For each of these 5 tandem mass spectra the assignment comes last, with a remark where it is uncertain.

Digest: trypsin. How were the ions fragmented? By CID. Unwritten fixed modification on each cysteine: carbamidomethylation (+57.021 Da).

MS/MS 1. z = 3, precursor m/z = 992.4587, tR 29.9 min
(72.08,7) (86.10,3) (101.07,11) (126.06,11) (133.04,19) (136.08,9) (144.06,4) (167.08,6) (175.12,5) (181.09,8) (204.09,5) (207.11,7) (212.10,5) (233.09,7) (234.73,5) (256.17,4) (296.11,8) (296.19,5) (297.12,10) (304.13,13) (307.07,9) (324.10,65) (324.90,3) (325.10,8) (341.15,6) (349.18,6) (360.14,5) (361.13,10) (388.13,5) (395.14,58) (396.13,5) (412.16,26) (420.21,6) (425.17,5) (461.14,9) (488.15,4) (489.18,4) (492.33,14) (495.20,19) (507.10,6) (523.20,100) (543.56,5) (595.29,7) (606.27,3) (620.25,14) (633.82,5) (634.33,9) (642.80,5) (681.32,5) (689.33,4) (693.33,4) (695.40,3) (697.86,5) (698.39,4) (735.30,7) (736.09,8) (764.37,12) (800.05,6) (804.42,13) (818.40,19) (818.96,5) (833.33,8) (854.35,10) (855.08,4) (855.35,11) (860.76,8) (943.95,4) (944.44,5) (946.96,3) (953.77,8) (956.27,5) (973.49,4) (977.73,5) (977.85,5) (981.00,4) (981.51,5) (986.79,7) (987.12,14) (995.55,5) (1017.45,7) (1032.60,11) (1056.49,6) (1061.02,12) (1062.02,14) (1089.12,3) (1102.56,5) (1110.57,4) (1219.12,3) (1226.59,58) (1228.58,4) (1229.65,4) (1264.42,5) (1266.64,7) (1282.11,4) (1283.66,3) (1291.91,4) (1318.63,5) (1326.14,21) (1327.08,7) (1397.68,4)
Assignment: YCAQPSFCPNELLQPLHDLAAEASSR picked at isotope +1 (fairly confident)
Mods: only the fixed ones
Theoretical neutral mass: 2973.3749 Da
Fragment ions: 523.20 b4 | 324.10 b2 | 395.14 b3 | 1226.59 y22(2+) | 1326.14 y24(2+) | 495.20 a4 | 133.04 imm C(cam) | 620.25 b5 | 804.42 y8 | 1061.02 y19(2+) | 101.07 imm Q | 854.35 b7 | 136.08 imm Y | 634.33 y12(2+) 13C | 296.11 a2 | 860.76 y23(3+) | 1266.64 y12 | 341.15 internal-PNE | 420.21 y4 | 349.18 y3 | 981.51 y18(2+) 13C | 175.12 y1 | 212.10 internal-PN | 633.82 y12(2+) | 697.86 y13(2+) | 256.17 internal-LAA | 1282.11 y23-17(2+) | 981.00 y18(2+) | 86.10 imm L/I

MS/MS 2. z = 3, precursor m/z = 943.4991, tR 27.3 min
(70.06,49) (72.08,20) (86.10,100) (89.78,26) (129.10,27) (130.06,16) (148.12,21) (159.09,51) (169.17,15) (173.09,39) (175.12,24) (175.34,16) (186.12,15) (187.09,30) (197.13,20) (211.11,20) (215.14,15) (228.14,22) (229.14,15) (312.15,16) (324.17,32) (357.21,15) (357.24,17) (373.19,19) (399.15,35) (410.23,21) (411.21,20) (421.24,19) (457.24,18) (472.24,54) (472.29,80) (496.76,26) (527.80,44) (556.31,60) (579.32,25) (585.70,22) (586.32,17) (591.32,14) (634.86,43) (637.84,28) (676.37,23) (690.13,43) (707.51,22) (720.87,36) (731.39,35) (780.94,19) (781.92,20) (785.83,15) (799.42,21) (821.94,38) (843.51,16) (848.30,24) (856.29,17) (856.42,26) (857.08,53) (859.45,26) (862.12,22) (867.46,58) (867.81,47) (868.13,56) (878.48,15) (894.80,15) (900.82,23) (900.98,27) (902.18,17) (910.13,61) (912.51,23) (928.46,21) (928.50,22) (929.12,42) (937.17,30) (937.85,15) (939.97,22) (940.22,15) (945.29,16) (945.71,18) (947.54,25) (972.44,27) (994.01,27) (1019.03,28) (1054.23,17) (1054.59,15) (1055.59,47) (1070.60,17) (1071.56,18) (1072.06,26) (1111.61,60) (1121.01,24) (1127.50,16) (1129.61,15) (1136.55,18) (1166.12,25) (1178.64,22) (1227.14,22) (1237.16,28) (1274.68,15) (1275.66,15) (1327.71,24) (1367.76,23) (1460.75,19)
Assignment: LDKDTLQNVLQVWYGPDEKIPSIR picked at isotope +1 (fairly confident)
Mods: none
Theoretical neutral mass: 2826.4916 Da
Fragment ions: 86.10 imm L/I | 472.29 y4 | 1111.61 y10 | 556.31 y10(2+) | 472.24 b4 | 159.09 imm W | 70.06 imm P | 1055.59 y9 13C | 527.80 y9(2+) | 399.15 internal-GPDE | 937.17 parent-18(3+) | 637.84 y11(2+) | 900.98 y15(2+) | 1072.06 y18(2+) 13C | 175.12 y1 | 1367.76 b12 | 1178.64 y20(2+) | 1227.14 b21(2+) | 228.14 y4-17(2+) | 928.46 b8 | 72.08 imm V | 211.11 b2-18 | 1460.75 y12 | 1071.56 y18(2+) | 457.24 internal-TLQN | 357.24 y6(2+) | 1274.68 y11 | 1054.59 y9 | 357.21 b3

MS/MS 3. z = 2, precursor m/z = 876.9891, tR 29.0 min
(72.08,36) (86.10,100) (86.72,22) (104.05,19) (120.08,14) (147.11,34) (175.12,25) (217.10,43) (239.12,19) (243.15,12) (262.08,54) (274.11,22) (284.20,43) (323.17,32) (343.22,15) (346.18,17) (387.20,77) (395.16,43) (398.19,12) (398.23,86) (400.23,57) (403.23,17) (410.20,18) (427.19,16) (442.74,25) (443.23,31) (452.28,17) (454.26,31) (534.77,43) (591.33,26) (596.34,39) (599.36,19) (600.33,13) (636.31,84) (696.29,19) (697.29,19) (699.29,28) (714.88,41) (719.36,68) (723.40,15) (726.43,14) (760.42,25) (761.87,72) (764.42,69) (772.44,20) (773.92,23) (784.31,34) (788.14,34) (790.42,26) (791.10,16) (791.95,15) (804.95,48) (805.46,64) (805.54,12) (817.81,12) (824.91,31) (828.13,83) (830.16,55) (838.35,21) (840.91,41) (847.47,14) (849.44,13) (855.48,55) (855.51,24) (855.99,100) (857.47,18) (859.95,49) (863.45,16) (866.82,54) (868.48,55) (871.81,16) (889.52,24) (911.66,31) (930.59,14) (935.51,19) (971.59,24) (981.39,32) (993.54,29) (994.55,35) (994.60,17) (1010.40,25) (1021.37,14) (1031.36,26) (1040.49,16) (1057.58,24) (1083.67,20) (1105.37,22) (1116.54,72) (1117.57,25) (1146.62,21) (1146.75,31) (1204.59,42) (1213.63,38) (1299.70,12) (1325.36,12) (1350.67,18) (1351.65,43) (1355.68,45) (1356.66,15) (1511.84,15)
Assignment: unidentified

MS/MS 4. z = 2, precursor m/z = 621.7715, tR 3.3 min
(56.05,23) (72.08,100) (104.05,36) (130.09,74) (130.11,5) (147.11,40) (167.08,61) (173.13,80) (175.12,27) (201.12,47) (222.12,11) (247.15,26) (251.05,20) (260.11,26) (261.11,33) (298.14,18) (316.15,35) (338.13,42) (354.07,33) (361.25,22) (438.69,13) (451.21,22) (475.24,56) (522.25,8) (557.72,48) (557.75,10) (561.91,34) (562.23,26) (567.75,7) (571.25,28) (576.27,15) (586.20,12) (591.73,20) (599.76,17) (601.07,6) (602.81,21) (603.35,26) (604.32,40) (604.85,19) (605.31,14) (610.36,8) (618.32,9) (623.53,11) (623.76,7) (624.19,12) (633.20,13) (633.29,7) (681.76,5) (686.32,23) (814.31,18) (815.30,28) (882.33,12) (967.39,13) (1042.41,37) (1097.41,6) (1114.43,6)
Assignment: TVDLNNCQEK, carrying a sodium ion in place of a proton (+21.982 Da) at an undetermined site (fairly confident)
Fragment ions: 72.08 imm V | 173.13 a2 | 130.09 y1-17 | 201.12 b2 | 338.13 b3 | 147.11 y1 | 1042.41 y8 | 571.25 y9(2+) | 562.23 y9-18(2+) | 451.21 b4 | 967.39 b8

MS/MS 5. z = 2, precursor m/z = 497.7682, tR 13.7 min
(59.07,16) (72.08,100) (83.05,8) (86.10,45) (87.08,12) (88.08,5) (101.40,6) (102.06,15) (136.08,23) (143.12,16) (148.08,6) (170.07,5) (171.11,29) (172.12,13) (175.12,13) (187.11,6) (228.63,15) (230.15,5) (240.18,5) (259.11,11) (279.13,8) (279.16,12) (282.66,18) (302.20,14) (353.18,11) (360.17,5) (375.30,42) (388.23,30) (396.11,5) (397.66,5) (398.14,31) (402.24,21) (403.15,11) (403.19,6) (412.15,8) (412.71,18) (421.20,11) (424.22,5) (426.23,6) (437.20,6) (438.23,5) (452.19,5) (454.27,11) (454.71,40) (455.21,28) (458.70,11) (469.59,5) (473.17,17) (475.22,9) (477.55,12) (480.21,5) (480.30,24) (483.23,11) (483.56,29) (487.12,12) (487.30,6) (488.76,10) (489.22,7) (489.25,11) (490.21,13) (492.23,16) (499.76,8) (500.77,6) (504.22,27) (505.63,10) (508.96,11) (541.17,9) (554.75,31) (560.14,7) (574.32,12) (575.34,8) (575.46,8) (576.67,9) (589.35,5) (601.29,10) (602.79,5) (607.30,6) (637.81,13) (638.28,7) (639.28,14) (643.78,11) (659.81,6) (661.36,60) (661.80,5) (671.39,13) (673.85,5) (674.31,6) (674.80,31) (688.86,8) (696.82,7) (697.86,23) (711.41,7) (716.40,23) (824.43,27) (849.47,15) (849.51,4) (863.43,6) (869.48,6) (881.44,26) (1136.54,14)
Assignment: LGYSSVVNR (confident)
Mods: none
Theoretical neutral mass: 993.5243 Da
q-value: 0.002
Cleavage: one end was not made by the enzyme
Fragment ions: 72.08 imm V | 661.36 y6 | 86.10 imm L/I | 388.23 y3 | 171.11 b2 | 824.43 y7 | 881.44 y8 | 136.08 imm Y | 412.71 y7(2+) | 143.12 a2 | 175.12 y1 | 574.32 y5 | 279.16 y5-17(2+) | 421.20 b4 | 489.25 parent-17(2+) | 488.76 parent-18(2+) | 403.19 b4-18 | 863.43 y8-18 | 487.30 y4 | 607.30 b6